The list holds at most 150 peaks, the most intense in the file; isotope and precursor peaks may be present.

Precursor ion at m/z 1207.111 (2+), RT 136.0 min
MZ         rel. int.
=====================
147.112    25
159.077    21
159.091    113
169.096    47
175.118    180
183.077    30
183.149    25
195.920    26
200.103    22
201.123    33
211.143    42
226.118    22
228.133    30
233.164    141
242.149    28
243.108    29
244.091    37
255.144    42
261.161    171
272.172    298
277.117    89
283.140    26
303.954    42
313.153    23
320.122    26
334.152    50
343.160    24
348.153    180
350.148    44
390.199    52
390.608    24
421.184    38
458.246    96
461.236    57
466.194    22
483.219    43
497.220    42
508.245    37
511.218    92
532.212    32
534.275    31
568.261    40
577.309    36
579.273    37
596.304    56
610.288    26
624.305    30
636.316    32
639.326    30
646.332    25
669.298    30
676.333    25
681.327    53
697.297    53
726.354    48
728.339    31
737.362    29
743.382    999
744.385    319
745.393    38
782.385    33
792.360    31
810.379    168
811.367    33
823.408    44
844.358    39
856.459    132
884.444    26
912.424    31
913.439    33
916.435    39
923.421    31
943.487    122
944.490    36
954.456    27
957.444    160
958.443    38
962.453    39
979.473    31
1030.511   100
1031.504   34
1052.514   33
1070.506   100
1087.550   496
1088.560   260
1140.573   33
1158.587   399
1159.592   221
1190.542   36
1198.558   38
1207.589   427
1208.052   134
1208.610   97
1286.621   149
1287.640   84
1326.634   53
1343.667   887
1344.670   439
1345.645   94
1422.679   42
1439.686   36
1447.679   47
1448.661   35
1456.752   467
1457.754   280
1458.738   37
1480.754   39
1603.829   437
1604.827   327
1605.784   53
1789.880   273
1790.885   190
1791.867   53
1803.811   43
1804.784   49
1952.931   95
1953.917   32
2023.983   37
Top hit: IFEAYWFLGQAGSSIPSTWPR (99%)
Modifications: none | Formula: C116H161N27O30 | Theoretical neutral mass: 2412.1903 Da | Share of listed intensity explained: 77% | Bond coverage: 18 of 20 | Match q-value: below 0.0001 | Organism: Homo sapiens
Ions assigned:
* 743.382 = y6
* 1343.667 = y13
* 1087.550 = y10
* 1456.752 = y14
* 1344.670 = y13 isotope
* 1603.829 = y15
* 1158.587 = y11
* 1604.827 = y15 isotope
* 744.385 = y6 isotope
* 272.172 = y2
* 1457.754 = y14 isotope
* 1789.880 = y16
* 1088.560 = y10 isotope
* 1159.592 = y11 isotope
* 1790.885 = y16 isotope
* 348.153 = int. FEA
* 175.118 = y1
* 261.161 = b2
* 810.379 = b6
* 957.444 = b7
* 1286.621 = y12
* 233.164 = a2
* 856.459 = y7
* 943.487 = y8
* 159.091 = immonium W
* 1030.511 = y9
* 1070.506 = y10-NH3
* 458.246 = y3
* 1952.931 = y17
* 511.218 = int. FEAY
* 277.117 = int. FE
* 461.236 = b4
* 596.304 = a5
* 1326.634 = b11
* 390.199 = b3
* 334.152 = int. WF
* 726.354 = y6-NH3
* 350.148 = int. YW
* 211.143 = int. IP
* 497.220 = int. YWF
* 255.144 = y2-NH3
* 958.443 = b7 isotope
* 421.184 = int. AYW
* 745.393 = y6 2nd isotope
* 2023.983 = y18
* 944.490 = y8 isotope
* 782.385 = a6
* 1052.514 = b8-H2O
* 201.123 = int. SI
* 1140.573 = y11-H2O
* 792.360 = b6-H2O
* 624.305 = b5
* 646.332 = y5
* 183.149 = int. IP-CO
* 200.103 = int. QA

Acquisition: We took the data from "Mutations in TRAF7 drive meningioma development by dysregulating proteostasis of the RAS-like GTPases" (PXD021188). The sample under study is from Homo sapiens. Conditions of this sample: material: primary meningeal cells; extract: tryptic digest, total proteome. Proteins were digested with trypsin. Source instrument: Q Exactive HF.